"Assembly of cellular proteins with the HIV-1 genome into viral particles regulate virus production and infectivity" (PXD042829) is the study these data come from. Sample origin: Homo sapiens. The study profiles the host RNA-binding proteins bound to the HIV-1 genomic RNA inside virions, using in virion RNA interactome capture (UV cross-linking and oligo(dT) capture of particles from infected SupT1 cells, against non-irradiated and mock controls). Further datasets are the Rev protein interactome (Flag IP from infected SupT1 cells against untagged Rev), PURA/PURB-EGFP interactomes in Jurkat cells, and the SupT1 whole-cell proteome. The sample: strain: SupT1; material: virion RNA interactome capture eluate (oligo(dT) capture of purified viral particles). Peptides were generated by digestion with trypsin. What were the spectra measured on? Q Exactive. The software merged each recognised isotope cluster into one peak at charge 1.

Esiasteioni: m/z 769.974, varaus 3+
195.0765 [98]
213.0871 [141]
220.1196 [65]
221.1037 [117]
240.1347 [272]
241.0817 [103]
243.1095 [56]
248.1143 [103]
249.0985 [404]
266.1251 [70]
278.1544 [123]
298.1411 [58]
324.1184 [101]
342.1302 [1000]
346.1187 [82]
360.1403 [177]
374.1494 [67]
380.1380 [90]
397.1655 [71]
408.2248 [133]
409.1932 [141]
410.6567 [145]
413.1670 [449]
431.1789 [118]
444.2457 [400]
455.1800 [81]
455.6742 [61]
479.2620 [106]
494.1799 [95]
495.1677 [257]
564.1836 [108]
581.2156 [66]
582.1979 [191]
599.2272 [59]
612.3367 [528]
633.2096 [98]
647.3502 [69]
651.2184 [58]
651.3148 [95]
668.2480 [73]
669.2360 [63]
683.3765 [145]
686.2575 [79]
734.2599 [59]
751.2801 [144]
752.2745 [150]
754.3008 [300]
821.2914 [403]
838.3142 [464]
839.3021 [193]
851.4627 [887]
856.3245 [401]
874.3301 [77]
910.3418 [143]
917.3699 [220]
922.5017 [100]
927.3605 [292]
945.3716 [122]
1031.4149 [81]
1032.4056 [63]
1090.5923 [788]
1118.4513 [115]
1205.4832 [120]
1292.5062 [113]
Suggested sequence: QHMDSSTSAASSSNYCNQMMK (high, 99%)
Elemental formula: C89H142N28O36S4; Matched intensity: 32%; Bonds covered: 14 of 20; Protein's organism: Bos taurus; Precursor neutral mass: 2306.900 Da; Order taken from the database: Q1-H2, D4-S5, T7-S8, C16-Q18, M20-K21
What each peak is:
195.0765 [98] n/a
213.0871 [141] n/a
220.1196 [65] n/a
221.1037 [117] n/a
240.1347 [272] n/a
241.0817 [103] n/a
243.1095 [56] n/a
248.1143 [103] b2-H2O
249.0985 [404] b2-NH3
266.1251 [70] b2
278.1544 [123] y2
298.1411 [58] n/a
324.1184 [101] n/a
342.1302 [1000] n/a
346.1187 [82] internal CNQ
360.1403 [177] n/a
374.1494 [67] internal NQM
380.1380 [90] b3-NH3
397.1655 [71] b3
408.2248 [133] n/a
409.1932 [141] y3
410.6567 [145] n/a
413.1670 [449] n/a
431.1789 [118] n/a
444.2457 [400] n/a
455.1800 [81] n/a
455.6742 [61] n/a
479.2620 [106] n/a
494.1799 [95] b4-H2O
495.1677 [257] b4-NH3
564.1836 [108] n/a
581.2156 [66] b5-H2O
582.1979 [191] b5-NH3
599.2272 [59] b5
612.3367 [528] n/a
633.2096 [98] n/a
647.3502 [69] n/a
651.2184 [58] n/a
651.3148 [95] n/a
668.2480 [73] b6-H2O
669.2360 [63] b6-NH3
683.3765 [145] n/a
686.2575 [79] b6
734.2599 [59] n/a
751.2801 [144] n/a
752.2745 [150] n/a
754.3008 [300] y6
821.2914 [403] n/a
838.3142 [464] n/a
839.3021 [193] n/a
851.4627 [887] n/a
856.3245 [401] b8-H2O
874.3301 [77] b8
910.3418 [143] n/a
917.3699 [220] y7
922.5017 [100] n/a
927.3605 [292] b9-H2O
945.3716 [122] b9
1031.4149 [81] y8
1032.4056 [63] n/a
1090.5923 [788] n/a
1118.4513 [115] y9
1205.4832 [120] y10
1292.5062 [113] y11